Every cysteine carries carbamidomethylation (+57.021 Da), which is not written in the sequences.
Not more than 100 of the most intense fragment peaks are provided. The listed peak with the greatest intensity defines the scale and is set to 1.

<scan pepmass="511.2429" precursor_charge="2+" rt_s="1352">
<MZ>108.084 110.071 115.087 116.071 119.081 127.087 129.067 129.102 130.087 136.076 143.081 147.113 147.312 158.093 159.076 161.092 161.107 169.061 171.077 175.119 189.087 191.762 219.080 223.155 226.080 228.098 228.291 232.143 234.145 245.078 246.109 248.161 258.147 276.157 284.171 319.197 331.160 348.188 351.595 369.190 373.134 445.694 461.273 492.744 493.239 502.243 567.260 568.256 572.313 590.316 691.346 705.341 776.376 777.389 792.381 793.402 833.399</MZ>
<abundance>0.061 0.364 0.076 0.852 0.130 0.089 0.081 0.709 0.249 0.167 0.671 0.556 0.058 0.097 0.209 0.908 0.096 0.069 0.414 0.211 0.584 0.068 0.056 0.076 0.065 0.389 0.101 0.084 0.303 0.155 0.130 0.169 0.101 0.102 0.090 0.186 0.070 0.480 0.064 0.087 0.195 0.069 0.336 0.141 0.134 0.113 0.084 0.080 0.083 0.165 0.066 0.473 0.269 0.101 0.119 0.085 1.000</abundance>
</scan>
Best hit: STGADEINSK - 0.99
PTMs: none | Elemental formula: C40H68N12O19 | Monoisotopic mass: 1020.4724 Da | Backbone bonds with an ion: 8 of 9 | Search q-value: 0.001 | Order not shown by the fragments: S1-T2
Annotation:
| m/z | ion |
|---|---|
| 129.067 | internal-GA |
| 129.102 | y1-H2O |
| 130.087 | y1-NH3 |
| 147.113 | y1 |
| 159.076 | internal-TG |
| 161.092 | a2 |
| 171.077 | b2-H2O |
| 189.087 | b2 |
| 228.098 | b3-H2O |
| 234.145 | y2 |
| 245.078 | internal-DE |
| 246.109 | b3 |
| 331.160 | y3-NH3 |
| 348.188 | y3 |
| 373.134 | internal-GADE |
| 461.273 | y4 |
| 502.243 | precursor-H2O 2+ |
| 590.316 | y5 |
| 705.341 | y6 |
| 776.376 | y7 |
| 833.399 | y8 |

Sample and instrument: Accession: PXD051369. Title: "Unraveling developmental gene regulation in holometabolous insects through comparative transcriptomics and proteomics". Organism: Bombyx mori. The sample: material: whole animal; time: egg, freshly laid (white); stage: egg. The protein sample was treated with trypsin for digestion. The mass spectrometer used was Orbitrap Exploris 480, with HCD as the fragmentation method.